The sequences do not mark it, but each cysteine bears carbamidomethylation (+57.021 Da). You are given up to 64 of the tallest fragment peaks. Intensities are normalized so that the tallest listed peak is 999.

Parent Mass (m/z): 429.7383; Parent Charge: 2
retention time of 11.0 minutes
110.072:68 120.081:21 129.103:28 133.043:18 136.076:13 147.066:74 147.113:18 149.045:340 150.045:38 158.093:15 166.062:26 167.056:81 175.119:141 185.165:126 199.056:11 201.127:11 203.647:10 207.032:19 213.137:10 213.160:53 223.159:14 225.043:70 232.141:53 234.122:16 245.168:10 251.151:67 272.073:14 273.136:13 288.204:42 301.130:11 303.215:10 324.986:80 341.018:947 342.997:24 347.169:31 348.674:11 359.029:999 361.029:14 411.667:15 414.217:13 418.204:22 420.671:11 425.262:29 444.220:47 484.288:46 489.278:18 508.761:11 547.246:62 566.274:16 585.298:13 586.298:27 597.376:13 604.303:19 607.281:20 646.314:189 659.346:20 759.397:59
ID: VLVEQDR
Assignment confidence: 0.98
Lower-ranked matches: none found
Formula: C36H63N11O13; Monoisotopic mass: 857.4607 Da; Error: +1.6 ppm; Explained intensity: 16%; Bonds covered: 5 of 6; Measured neutral mass: 857.462 Da; Residues the ladder does not order: Q5-D6
Peaks accounted for: 175.119 -> y1 +R, 418.204 -> y3 +QD, 547.246 -> y4 +E, 646.314 -> y5 +V, 759.397 -> y6 +L, 213.160 -> b2 +VL, 158.093 -> y1-NH3, 185.165 -> a2

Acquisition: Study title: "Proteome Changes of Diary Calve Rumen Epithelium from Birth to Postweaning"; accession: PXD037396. Organism(s): Bos taurus. Conditions of this sample: strain: Holstein; material: rumen epithelium. Protease for the digest: trypsin. Instrument: Q Exactive HF; fragmentation: HCD.